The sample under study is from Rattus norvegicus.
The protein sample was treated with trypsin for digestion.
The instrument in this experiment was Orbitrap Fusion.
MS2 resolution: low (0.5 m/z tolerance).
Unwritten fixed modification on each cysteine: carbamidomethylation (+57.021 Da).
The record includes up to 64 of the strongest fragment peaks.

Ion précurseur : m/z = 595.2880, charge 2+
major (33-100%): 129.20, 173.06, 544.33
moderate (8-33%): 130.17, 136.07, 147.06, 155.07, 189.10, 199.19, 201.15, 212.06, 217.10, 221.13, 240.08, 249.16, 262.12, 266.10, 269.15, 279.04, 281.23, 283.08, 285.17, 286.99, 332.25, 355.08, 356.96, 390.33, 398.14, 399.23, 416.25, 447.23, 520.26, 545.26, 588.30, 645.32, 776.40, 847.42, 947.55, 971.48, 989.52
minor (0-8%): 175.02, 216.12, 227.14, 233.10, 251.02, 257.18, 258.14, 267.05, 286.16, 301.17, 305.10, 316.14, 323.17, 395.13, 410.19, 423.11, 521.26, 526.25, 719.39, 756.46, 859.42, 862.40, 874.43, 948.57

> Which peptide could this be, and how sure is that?
SIDTQTPGGADK
How sure: almost certain, 99%
Also possible: none

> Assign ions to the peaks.
129.20 -> y1-H2O, 147.06 -> y1, 173.06 -> a2, 201.15 -> b2, 262.12 -> y2, 323.17 -> y7 2+, 390.33 -> y4, 447.23 -> y5, 526.25 -> y6-H2O, 544.33 -> y6, 545.26 -> b5, 645.32 -> y7, 756.46 -> y8-NH3, 874.43 -> y9, 971.48 -> y10-H2O, 989.52 -> y10